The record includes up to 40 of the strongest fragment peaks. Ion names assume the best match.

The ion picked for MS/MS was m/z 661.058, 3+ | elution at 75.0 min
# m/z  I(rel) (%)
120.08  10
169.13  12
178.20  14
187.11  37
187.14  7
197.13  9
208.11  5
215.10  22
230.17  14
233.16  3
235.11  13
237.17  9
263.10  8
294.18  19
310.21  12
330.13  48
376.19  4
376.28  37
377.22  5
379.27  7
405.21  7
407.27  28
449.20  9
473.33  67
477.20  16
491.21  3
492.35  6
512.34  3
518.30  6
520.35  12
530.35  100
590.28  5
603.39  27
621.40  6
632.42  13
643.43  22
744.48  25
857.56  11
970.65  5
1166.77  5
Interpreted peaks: 376.28 y1 +K[TMT6plex], 473.33 y2 +P, 237.17 y2²⁺, 530.35 y3 +G, 643.43 y4 +L, 744.48 y5 +T, 857.56 y6 +L, 970.65 y7 +L, 1166.77 y9 +PV, 632.42 y10²⁺ +P, 215.10 b2 +DV, 330.13 b3 +D, 477.20 b4 +F, 590.28 b5 +I, 512.34 y3-H2O, 187.11 a2, 449.20 a4, 169.13 internal PV-CO, 197.13 internal PV, 235.11 internal DF-CO, 263.10 internal DF, 294.18 internal PPV, 310.21 internal PVL, 376.19 internal DFI, 407.27 internal PPVL, 520.35 internal PPVLL, 621.40 internal PPVLLT, 120.08 imm F, 230.17 cleaved tag
Leading candidate: DVDFIQPPVLLTLGPK[TMT6plex]
Assignment confidence: 99%
Chemical formula: C91[13C]4H154N19[15N]O25
Calculated monoisotopic mass: 1980.1499 Da
Bonds covered: 13 of 15
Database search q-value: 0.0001
Species: Mus musculus
Residues the ladder does not order: D1-V2, P8-V9

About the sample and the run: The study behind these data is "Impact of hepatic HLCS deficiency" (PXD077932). Organism: Mus musculus. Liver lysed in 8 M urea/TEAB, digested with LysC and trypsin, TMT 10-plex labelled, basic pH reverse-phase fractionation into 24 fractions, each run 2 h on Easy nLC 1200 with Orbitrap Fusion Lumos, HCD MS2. Protein digestion was performed with trypsin. Spectra were recorded on Orbitrap Fusion Lumos using HCD fragmentation.